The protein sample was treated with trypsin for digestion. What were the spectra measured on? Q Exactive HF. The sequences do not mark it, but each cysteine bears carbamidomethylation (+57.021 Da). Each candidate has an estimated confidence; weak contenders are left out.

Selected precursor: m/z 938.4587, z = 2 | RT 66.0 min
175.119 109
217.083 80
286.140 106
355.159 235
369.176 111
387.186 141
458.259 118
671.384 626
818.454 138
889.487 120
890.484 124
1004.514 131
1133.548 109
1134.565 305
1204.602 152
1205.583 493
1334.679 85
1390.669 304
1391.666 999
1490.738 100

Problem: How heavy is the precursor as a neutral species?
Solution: The value is 1874.903 Da, the product of (m/z − 1.00728) and 2.

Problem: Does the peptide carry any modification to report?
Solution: Negative.

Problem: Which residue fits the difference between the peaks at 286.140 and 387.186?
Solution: Gap of 101.046 observed, consistent with residue mass 101.048 for threonine (T).

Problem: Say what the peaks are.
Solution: 175.119 [y1] | 217.083 [int(DT)] | 286.140 [b3] | 369.176 [b4-H2O] | 387.186 [b4] | 671.384 [y7] | 818.454 [y8] | 889.487 [y9] | 890.484 [y9 13C] | 1004.514 [y10] | 1133.548 [y11] | 1204.602 [y12] | 1390.669 [y14]

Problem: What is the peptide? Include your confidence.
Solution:
* IGDTVGEAEDAFPGGTAIR (99%)

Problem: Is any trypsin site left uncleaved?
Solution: Zero missed sites.

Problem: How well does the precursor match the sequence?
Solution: Calculation gives m/z 938.4578, hence an error of +1.0 ppm.

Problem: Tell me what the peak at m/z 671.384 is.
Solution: The peak at m/z 671.384 belongs to y7, i.e. the last 7 residues (PGGTAIR), charge 1+.